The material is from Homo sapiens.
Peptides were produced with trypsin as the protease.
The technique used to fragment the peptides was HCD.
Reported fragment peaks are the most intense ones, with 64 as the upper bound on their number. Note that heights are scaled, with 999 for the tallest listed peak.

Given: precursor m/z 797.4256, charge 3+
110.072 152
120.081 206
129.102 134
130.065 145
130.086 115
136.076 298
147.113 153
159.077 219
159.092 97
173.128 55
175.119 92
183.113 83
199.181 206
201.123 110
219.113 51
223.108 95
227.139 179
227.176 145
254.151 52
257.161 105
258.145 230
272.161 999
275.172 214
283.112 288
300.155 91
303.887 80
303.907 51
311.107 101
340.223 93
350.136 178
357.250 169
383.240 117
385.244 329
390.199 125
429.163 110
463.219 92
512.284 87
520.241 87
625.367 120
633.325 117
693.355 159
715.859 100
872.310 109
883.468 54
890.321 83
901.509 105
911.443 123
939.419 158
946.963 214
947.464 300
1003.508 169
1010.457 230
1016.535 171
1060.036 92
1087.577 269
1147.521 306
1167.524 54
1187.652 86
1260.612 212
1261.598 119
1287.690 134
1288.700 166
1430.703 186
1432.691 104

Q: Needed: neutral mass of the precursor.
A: 2389.255 Da, found by subtracting 1.00728 from the m/z and multiplying the difference by 3.

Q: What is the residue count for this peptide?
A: 22 amino acid residues.

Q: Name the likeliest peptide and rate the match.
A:
1. TGLLIADYLGILHAMDGFVDQK [90%]

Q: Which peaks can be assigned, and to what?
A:
110.072	imm. H
120.081	imm. F
129.102	y1-H2O
130.086	y1-NH3
136.076	imm. Y
147.113	y1
159.077	b2
199.181	internal-LL-CO
227.176	internal-LL
254.151	b3-H2O
257.161	y2-H2O
258.145	y2-NH3
272.161	b3
275.172	y2
300.155	internal-IAD
350.136	internal-ADY
357.250	a4
385.244	b4
390.199	y3
463.219	internal-IADY
693.355	y6
715.859	y13^2
911.443	y16^2
939.419	y8
946.963	y17^2
947.464	y17^2 iso1
1003.508	y18^2
1010.457	y9
1147.521	y10
1260.612	y11
1430.703	y13

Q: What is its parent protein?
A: Epidermal retinol dehydrogenase 2 (SDR16C5, Q8N3Y7), residues 285 to 306.

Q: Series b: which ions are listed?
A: b2, b3 and b4.